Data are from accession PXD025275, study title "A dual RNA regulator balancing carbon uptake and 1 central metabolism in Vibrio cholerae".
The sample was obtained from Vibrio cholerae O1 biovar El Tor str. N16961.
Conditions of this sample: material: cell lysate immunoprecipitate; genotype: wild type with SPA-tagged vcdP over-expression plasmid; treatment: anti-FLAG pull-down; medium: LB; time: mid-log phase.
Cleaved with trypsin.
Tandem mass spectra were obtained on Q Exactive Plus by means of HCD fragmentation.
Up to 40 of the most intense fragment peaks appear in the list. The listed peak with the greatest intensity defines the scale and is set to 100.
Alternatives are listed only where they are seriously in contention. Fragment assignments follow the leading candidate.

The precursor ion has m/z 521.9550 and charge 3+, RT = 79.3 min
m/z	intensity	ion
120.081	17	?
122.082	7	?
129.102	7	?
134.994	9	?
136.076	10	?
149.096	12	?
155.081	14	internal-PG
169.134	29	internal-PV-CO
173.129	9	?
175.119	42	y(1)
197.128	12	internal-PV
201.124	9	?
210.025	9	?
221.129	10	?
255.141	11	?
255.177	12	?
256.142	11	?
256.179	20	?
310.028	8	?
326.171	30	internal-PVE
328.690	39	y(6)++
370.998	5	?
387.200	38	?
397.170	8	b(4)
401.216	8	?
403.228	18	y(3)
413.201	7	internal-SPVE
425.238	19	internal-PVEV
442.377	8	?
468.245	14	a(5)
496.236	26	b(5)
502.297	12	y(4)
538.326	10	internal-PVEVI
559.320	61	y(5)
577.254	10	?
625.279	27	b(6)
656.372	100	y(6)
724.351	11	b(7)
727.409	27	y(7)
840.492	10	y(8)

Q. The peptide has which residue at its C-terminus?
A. R (arginine).

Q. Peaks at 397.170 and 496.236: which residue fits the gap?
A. Between the peaks lies a gap of 99.066, matching valine (V), for which the residue mass is 99.068.

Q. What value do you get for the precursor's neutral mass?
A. Using (m/z − 1.00728) × 3, the mass is 1562.843 Da.

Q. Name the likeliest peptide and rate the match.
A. (-17.03)-QTSPVEVIAPGVIDR, 90%

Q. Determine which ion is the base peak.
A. m/z 656.372 represents y(6), namely the last 6 residues (PGVIDR), charge 1+.